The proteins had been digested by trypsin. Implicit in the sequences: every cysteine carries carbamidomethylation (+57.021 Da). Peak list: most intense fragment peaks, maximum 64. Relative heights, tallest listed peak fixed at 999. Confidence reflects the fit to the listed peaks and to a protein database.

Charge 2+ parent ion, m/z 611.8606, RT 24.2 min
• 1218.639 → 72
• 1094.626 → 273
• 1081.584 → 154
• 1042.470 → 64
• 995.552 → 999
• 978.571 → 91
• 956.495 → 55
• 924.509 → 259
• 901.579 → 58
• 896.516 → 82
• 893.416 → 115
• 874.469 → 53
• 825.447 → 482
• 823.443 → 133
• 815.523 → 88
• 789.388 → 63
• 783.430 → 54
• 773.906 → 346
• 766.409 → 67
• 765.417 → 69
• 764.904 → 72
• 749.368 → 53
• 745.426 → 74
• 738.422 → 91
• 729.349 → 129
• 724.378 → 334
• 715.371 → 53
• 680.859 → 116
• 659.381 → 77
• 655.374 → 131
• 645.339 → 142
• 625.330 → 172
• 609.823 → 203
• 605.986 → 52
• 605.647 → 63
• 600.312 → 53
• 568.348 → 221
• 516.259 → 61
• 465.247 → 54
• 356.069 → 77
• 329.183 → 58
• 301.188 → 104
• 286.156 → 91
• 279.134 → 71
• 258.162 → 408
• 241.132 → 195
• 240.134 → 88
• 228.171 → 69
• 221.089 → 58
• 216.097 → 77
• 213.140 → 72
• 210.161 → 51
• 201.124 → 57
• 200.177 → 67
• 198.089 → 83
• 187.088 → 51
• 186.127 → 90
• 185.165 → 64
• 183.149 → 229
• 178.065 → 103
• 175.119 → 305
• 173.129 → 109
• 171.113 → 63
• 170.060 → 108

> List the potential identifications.
  KVAVSLSSYIR	very strong

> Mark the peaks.
y1 175.119
a2 200.177
b2-H2O 210.161
b2 228.171
y5 625.330
y6 738.422
y7 825.447
y8 924.509
y9 995.552
y10 1094.626
Probably co-isolated: ASGLLQSPPNLK (2+, m/z 612.85): b3 216.097, b4 329.183, y5 568.348, y6 655.374, y8 896.516